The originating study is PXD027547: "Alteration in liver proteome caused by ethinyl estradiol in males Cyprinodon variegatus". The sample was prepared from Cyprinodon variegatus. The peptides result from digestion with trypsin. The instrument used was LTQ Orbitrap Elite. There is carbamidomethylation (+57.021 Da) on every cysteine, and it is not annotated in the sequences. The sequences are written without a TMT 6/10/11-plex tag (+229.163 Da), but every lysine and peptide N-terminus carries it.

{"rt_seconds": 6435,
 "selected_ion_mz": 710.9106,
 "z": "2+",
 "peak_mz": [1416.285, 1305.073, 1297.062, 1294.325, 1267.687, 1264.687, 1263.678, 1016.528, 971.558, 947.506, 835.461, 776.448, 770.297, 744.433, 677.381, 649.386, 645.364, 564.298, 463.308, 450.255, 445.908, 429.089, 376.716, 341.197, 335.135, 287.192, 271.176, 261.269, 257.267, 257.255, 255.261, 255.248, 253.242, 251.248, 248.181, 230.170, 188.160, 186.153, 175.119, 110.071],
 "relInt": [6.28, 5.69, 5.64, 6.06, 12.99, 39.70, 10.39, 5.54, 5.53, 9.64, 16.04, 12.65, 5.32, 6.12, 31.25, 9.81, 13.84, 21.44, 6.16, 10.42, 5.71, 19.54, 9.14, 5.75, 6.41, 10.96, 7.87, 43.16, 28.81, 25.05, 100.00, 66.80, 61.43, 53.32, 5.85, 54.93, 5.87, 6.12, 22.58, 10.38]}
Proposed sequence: GYNLVGNSVLR
Est. probability: 0.99
Chemical formula: C60[13C]4H106N17[15N]O18; Share of listed intensity explained: 28%; Backbone bonds with an ion: 7 of 10; Order not fixed by the main ion series: G6-N7, S8-L10
Matched peaks: y1 at 175.119; y6 at 645.364; y7 at 744.433; y9 at 971.558; b1 at 287.192; b2 at 450.255; b3 at 564.298; b4 at 677.381; b5 at 776.448; b7 at 947.506; y2-NH3 at 271.176; b8-H2O at 1016.528; a4 at 649.386; intact tag at 230.170